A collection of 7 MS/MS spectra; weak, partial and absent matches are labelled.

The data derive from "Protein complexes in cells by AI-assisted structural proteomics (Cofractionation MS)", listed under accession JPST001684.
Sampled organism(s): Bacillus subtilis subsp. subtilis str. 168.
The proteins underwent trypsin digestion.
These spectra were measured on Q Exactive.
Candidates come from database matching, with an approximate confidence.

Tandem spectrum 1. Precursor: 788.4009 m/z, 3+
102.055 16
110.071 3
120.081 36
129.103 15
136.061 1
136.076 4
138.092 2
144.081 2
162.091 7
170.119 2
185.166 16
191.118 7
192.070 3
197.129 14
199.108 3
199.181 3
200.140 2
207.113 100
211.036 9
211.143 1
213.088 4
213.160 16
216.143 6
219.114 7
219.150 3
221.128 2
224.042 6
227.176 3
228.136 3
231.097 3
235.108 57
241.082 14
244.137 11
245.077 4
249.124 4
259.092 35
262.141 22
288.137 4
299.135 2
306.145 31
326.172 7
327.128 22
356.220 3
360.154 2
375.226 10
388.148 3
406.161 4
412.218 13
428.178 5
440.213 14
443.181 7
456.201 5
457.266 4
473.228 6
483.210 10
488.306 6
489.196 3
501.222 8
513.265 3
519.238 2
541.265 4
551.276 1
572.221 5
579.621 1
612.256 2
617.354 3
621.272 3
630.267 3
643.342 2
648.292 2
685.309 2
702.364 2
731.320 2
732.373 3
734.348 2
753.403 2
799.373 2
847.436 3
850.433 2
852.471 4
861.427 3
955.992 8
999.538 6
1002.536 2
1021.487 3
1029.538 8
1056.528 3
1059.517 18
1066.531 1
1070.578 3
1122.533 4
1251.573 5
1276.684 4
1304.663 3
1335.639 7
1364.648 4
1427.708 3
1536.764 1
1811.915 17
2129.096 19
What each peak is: 102.055: Imm-E; 120.081: Imm-F; 129.103: y(1)-H2O+; 191.118: int FA-CO; 199.108: int PT; 199.181: int LI-CO; 207.113: a(2)+; 211.143: int PL; 213.088: int TE-H2O; 219.114: int FA; 227.176: int LI; 231.097: int TE; 235.108: b(2)+; 245.077: int ED; 262.141: y(2)+; 288.137: b(3)-H2O+; 306.145: b(3)+; 356.220: int ELI; 375.226: y(3)+; 443.181: int PTED; 473.228: y(8)-NH3++; 488.306: y(4)+; 572.221: int PTEDE; 617.354: y(5)+; 685.309: int PTEDEL; 732.373: y(6)+; 861.427: y(7)+; 955.992: y(17)++; 1029.538: y(18)++; 1056.528: y(19)-NH3++; 1059.517: y(9)+; 1276.684: a(12)+; 1304.663: b(12)+; 1427.708: y(13)+; 1811.915: y(16)+; 2129.096: y(19)+
Assignment: SFAFVNNRPLSAPTEDELIDK
Confidence in the match: 0.99
Monoisotopic mass: 2362.1805 Da
Precursor error: +0.2 ppm
Backbone bonds with an ion: 12 of 20
Species: Bacillus subtilis
Precursor neutral mass: 2362.181 Da

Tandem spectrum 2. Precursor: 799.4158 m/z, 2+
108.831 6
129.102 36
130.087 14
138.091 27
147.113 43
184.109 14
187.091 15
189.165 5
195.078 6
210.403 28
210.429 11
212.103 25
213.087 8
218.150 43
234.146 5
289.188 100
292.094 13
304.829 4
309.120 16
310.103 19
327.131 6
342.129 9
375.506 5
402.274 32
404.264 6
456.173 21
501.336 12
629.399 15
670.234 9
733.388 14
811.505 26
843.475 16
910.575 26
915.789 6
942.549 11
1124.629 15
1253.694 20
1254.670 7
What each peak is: no ion series assigned
Assignment: none found
Precursor neutral mass: 1596.817 Da

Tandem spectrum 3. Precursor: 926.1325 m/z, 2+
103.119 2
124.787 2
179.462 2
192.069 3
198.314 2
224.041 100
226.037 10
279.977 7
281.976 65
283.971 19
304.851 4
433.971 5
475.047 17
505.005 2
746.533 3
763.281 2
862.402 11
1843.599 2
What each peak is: no ion series assigned
Assignment: none found
Precursor neutral mass: 1850.250 Da

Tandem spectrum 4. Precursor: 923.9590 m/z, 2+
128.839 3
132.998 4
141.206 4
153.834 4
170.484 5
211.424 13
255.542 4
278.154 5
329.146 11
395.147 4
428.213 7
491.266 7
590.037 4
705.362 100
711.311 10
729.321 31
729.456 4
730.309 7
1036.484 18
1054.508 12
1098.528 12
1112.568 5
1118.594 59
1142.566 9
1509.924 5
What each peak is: 278.154: y(2)+; 1098.528: b(10)+
Assignment: EAAEAWSKQPESVRMK
Confidence in the match: 0.40
Could also be: something unlisted - 0.60
Precursor neutral mass: 1845.903 Da

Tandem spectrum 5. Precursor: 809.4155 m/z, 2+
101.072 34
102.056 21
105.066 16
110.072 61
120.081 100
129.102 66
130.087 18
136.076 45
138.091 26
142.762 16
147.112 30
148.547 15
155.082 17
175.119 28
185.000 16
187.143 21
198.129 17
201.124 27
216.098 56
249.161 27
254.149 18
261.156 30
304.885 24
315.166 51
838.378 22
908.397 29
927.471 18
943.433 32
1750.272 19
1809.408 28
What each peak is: no ion series assigned
Assignment: no confident match
Precursor neutral mass: 1616.816 Da

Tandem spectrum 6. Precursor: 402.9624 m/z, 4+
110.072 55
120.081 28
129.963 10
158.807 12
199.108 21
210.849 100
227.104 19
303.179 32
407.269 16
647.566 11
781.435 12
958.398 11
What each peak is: 110.072: Imm-H; 120.081: Imm-F; 303.179: y(3)+; 781.435: y(7)+
Assignment: LPEFGHFDLLHGAR
Confidence in the match: 0.60
Could also be: something unlisted - 0.40
Precursor neutral mass: 1607.820 Da

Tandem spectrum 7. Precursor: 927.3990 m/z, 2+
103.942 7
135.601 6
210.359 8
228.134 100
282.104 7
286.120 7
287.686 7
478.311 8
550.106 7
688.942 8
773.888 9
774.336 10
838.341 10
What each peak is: 228.134: b(2)+; 286.120: int PGM; 838.341: y(7)+
Assignment: LNVPGMTEC[+71.0371]PSC[+71.0371]GEM[+15.9949]K
Confidence in the match: 0.55
Could also be: LNVPGM[+15.9949]TEC[+71.0371]PSC[+71.0371]GEMK - 0.05; something unlisted - 0.40
The peaks do not settle the modification site.
Precursor neutral mass: 1852.783 Da